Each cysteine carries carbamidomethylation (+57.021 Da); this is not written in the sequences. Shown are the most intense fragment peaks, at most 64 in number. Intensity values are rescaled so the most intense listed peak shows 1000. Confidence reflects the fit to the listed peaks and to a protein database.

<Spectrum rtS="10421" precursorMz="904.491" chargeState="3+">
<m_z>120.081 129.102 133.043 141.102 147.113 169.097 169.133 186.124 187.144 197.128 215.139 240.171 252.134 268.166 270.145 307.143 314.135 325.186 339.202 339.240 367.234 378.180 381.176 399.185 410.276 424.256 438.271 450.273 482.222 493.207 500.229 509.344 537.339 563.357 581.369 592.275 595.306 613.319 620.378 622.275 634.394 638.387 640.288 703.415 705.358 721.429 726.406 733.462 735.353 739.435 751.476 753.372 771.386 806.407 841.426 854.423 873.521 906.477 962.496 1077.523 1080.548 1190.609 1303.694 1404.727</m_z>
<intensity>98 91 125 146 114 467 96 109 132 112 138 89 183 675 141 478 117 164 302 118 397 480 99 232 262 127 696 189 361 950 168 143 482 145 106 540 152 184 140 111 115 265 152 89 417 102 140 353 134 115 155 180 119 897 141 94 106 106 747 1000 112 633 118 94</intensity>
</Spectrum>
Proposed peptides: {"GLPAVVTISAPATETLIDGVTLVDACK": "very high, 99%"}
PTMs: only the fixed ones
Molecular formula: C119H203N29O40S
Monoisotopic mass: 2710.4463 Da
Bond coverage: 18 of 26
What each peak is: y1 (147.113); y2 (307.143); y3 (378.180); y4 (493.207); y5 (592.275); y6 (705.358); y7 (806.407); y9 (962.496); y10 (1077.523); y11 (1190.609); y12 (1303.694); y13 (1404.727); b3 (268.166); b4 (339.202); b5 (438.271); b6 (537.339); b7 (638.387); b8 (751.476); y1-H2O (129.102); b7-H2O (620.378); b8-H2O (733.462); a3 (240.171); a5 (410.276); a6 (509.344); internal PA-CO (141.102); internal PA (169.097); internal TI-CO (187.144); internal TI-H2O (197.128); internal TI (215.139); internal PAT-H2O (252.134); internal PAT (270.145); internal PAVV (367.234); internal PATE (399.185); internal PAVVTI (581.369); internal PATETL (613.319); imm C(cam) (133.043)

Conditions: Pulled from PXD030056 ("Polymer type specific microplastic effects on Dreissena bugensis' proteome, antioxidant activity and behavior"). Species of origin: Dreissena rostriformis bugensis. Digestion of the proteins employed trypsin. These spectra were measured on Q Exactive HF-X.